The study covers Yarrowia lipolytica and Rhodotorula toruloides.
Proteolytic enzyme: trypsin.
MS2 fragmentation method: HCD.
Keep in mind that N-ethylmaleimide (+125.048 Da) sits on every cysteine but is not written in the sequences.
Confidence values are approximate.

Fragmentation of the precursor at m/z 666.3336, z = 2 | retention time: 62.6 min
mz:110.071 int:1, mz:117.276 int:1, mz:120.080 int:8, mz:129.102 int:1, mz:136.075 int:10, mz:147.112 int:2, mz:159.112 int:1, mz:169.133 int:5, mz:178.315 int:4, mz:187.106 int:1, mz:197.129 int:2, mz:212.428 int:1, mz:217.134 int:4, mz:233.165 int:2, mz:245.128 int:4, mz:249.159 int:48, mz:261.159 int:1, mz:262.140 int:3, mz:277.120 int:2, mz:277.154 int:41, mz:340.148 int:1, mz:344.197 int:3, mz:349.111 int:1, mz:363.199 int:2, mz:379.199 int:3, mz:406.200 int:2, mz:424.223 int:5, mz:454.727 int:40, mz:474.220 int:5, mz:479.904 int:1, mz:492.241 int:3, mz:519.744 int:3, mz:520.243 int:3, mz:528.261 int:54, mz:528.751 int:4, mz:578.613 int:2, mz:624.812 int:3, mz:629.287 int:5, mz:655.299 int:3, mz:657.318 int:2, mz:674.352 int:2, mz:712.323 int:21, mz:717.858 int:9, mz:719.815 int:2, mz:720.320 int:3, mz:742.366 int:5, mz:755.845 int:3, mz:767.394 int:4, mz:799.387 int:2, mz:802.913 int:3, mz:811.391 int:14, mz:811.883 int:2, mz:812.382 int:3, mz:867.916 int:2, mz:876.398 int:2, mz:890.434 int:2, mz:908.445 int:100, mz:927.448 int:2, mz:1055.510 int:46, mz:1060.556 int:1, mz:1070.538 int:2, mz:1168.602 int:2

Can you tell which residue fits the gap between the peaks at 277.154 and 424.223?
The separation is 147.069, consistent with phenylalanine (F) at residue mass 147.068.

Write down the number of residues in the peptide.
11 residues.

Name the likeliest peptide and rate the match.
YIFPVGYESTR
Certainty: confident, 99%

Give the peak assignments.
120.08 → Imm-F
136.08 → Imm-Y
169.13 → int. PV-CO
197.13 → int. PV
217.13 → int. FP-CO
233.17 → int. IF-CO
245.13 → int. FP
249.16 → a2
261.16 → int. IF
277.15 → b2
344.20 → int. FPV
363.20 → y3
406.20 → y7(2+)
424.22 → b3
454.73 → y8(2+)
492.24 → y4
519.74 → y9-NH3(2+)
520.24 → y9-NH3(2+) isotope
528.26 → y9(2+)
655.30 → y5
712.32 → y6
811.39 → y7
890.43 → y8-H2O
908.45 → y8
1055.51 → y9
1168.60 → y10

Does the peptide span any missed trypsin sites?
Zero missed sites.